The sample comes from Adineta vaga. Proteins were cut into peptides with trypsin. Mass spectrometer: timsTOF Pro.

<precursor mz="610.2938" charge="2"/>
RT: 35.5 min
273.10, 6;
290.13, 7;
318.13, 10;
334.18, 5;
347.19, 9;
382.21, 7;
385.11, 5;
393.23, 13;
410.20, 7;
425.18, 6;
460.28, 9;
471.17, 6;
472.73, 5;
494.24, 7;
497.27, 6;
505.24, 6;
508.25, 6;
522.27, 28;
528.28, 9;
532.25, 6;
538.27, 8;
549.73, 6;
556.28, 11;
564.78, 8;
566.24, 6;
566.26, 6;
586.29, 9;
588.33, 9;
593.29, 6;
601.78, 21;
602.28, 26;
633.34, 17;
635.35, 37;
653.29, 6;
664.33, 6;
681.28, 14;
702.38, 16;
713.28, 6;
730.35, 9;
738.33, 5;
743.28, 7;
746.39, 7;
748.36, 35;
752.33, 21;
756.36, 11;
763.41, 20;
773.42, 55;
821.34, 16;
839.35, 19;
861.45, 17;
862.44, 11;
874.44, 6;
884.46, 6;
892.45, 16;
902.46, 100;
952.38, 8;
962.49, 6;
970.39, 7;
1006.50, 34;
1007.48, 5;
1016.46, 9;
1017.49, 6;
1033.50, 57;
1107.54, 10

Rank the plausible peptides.
#1 WMEANQLAEK 99%

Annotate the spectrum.
y8 (902.46) | y9 (1033.50) | y7 (773.42) | precursor-NH3 2+ isotope (602.28) | precursor-NH3 2+ (601.78) | y6 (702.38) | b2 (318.13) | y5 (588.33) | y3 (347.19) | y4 (460.28) | y9-NH3 (1016.46) | b6-NH3 (743.28) | a2 (290.13) | y9-H2O 2+ (508.25) | y8-H2O (884.46)